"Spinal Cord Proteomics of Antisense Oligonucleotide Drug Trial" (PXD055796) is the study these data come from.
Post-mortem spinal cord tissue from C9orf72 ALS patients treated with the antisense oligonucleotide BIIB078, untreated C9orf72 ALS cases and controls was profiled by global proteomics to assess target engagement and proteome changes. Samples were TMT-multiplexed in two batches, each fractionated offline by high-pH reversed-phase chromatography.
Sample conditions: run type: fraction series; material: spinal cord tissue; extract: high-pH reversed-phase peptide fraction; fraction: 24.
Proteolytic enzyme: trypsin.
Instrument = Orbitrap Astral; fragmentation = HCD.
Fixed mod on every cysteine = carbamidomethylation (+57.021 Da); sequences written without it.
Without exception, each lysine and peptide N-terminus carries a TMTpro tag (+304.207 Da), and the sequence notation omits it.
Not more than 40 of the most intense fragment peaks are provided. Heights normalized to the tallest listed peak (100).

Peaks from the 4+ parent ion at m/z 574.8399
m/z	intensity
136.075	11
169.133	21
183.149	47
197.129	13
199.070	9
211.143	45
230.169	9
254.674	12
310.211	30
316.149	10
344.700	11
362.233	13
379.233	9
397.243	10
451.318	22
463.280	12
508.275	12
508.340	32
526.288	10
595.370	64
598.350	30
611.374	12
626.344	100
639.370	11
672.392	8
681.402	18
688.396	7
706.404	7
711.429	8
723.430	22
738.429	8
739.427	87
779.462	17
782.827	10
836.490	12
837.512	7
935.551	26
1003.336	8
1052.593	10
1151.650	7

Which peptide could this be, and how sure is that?
GTYIPVPIVSELQSGK (0.99)

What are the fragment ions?
451.318 y1 | 508.340 y2 | 254.674 y2 2+ | 595.370 y3 | 723.430 y4 | 1052.593 y7 | 1151.650 y8 | 681.402 y10 2+ | 779.462 y12 2+ | 362.233 b1 | 463.280 b2 | 626.344 b3 | 739.427 b4 | 836.490 b5 | 935.551 b6 | 706.404 y4-NH3 | 672.392 y10-H2O 2+ | 598.350 a3 | 169.133 int(PV-CO) | 183.149 int(IP-CO) | 197.129 int(PV) | 211.143 int(IP) | 310.211 int(IPV) | 316.149 int(VSE) | 397.243 int(PIVS) | 526.288 int(PIVSE) | 639.370 int(PIVSEL) | 136.075 immonium Y

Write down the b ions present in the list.
b1, b2, b3, b4, b5 and b6.